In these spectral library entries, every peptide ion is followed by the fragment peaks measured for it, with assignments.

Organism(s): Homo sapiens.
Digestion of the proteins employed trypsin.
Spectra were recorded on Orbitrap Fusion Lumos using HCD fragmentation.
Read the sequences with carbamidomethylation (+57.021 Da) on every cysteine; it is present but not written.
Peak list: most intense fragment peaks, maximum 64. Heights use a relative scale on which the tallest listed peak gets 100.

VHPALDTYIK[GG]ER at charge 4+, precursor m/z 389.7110
136.075,99% imm(Y)
141.102,30% int. PA-CO
142.204,9%
159.091,9%
166.061,30%
169.096,24% int. PA
175.118,44% y1
178.205,19%
178.224,54%
179.048,18%
189.118,16%
195.744,11%
209.139,12% a2
220.108,33%
220.513,11%
222.442,10%
237.132,75% b2
245.141,23%
249.159,20%
271.139,12%
303.181,11%
304.162,36% y2
320.066,60%
330.195,12% y4(2+)
335.987,10%
355.067,12%
356.071,41%
357.070,31%
397.209,28% int. PALD
405.225,57% b4
432.261,15%
457.616,13%
489.276,38%
518.307,17% b5
546.300,100% y3
659.384,45% y4
Assignment confidence: 99%

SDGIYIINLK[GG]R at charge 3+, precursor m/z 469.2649
125.371,6%
129.101,11%
136.075,54% imm(Y)
141.877,7%
143.118,10%
155.081,7%
157.060,21%
169.239,8%
175.071,15% a2
175.118,15% y1
178.202,11%
178.221,100%
182.679,9%
199.181,21% int. II-CO
203.068,15% b2
219.148,12%
227.174,13% int. II
227.402,9%
247.144,10%
249.159,31% int. IY-CO
260.088,18% b3
277.154,13% int. IY
327.164,12%
334.179,10% int. GIY
341.144,12%
345.177,18% a4
345.223,11%
373.171,16% b4
417.260,19% y2
418.161,10%
513.275,16%
530.342,21% y3
644.386,75% y4
757.469,72% y5
764.664,9%
769.396,13%
849.458,13%
870.546,20% y6
1033.618,11% y7
1048.537,15%
1064.297,10%
Assignment confidence: 99%